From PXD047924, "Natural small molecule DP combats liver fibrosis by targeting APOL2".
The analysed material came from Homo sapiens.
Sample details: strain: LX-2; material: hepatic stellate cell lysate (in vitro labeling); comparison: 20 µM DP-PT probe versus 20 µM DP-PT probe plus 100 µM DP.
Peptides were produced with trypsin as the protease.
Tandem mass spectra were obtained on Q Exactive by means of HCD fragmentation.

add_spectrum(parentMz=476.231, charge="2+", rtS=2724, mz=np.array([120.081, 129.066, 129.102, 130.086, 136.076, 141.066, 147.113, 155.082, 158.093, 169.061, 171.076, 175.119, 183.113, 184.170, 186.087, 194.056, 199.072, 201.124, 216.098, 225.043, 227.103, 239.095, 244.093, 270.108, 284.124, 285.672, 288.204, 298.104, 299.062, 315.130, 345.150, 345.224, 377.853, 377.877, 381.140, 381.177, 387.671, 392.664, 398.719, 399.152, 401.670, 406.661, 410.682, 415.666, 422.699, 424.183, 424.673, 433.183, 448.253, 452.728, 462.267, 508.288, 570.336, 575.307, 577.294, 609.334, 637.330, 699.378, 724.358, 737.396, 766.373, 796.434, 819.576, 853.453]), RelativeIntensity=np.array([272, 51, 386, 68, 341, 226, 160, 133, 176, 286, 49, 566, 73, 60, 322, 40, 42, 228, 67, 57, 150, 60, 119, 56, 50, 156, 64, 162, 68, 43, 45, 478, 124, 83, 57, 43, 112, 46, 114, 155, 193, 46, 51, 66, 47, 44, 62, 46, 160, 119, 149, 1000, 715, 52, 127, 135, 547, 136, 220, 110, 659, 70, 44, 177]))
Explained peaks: 136.076: Imm-Y | 158.093: a2 | 169.061: b2-NH3 | 175.119: y1 | 186.087: b2 | 216.098: int. NE-CO | 244.093: int. NE | 288.204: y2 | 298.104: b3-NH3 | 315.130: b3 | 345.224: y3 | 508.288: y4 | 637.330: y5 | 766.373: y6
Interpretation: ANEEYGLR, 99%
Elemental formula: C40H62N12O15
Share of listed intensity explained: 45%
Order not shown by the fragments: A1-N2